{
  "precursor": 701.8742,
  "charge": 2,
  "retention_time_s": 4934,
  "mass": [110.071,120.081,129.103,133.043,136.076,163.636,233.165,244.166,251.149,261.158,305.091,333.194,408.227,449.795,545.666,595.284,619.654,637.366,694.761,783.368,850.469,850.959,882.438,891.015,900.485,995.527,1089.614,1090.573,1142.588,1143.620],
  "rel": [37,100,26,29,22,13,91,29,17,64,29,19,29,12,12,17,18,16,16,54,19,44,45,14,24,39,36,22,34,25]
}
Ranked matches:
1) FLFLVSTFDWK 99%
Modifications: none
Chemical formula: C72H99N13O16
Bonds covered: 6 of 10
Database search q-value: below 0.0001
From protein: Nucleolar protein 6 (NOL6, Q9H6R4)
Location: 903-913
Residues the ladder does not order: F1-L2, S6-T7, F8-D9, W10-K11
Peak labels: 120.08 [Imm-F], 233.17 [a_2], 261.16 [b_2], 783.37 [y_6], 882.44 [y_7], 995.53 [y_8], 1142.59 [y_9], 408.23 [b_3], 129.10 [y_1-H2O], 333.19 [y_2], 595.28 [y_4]

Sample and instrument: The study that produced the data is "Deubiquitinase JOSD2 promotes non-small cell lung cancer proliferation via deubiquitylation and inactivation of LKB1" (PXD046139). Sample: Homo sapiens. Sample details: material: cell lysate affinity pull-down. Enzyme: trypsin. Mass spectrometer: Q Exactive Plus. Fragmentation method: HCD.